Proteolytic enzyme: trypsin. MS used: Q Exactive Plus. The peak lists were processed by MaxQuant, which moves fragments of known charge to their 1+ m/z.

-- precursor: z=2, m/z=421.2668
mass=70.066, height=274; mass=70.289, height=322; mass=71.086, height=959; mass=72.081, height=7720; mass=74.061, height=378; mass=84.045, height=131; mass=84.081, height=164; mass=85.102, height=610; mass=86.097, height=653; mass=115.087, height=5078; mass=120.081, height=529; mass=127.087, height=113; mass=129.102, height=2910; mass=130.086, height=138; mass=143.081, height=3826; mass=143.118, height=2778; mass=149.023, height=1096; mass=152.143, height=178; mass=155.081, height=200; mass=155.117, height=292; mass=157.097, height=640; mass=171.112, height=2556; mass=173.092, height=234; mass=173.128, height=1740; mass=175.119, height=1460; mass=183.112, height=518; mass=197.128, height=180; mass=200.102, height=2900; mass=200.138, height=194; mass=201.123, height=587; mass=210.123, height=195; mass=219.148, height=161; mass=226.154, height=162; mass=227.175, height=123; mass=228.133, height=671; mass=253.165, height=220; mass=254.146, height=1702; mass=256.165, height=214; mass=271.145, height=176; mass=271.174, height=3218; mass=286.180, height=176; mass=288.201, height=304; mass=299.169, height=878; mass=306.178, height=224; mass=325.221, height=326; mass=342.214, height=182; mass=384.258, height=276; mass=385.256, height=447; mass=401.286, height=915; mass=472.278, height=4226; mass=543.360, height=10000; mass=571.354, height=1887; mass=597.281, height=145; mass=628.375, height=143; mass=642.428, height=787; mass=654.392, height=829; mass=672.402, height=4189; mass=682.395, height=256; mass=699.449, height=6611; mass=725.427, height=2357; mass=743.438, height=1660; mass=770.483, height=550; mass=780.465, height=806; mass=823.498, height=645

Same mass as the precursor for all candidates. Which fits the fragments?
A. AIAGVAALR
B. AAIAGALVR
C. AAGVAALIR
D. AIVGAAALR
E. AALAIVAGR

Best fit: C
Count of matched b and y ions: 4 for A, 5 for B, 10 for C, 3 for D and 5 for E.

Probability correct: 99%
Fragment assignments: 72.081 [imm(V)]; 86.097 [imm(L/I)]; 115.087 [a(2)]; 129.102 [GV-CO internal]; 143.081 [b(2)]; 143.118 [VA-CO internal]; 157.097 [GV internal]; 171.112 [VA internal]; 175.119 [y(1)]; 200.102 [b(3)]; 227.175 [LI internal]; 228.133 [AGV internal]; 256.165 [AAL internal]; 271.174 [y(2)-NH3]; 288.201 [y(2)]; 299.169 [b(4)]; 384.258 [y(3)-NH3]; 401.286 [y(3)]; 543.360 [y(5)]; 642.428 [y(6)]; 699.449 [y(7)]; 770.483 [y(8)]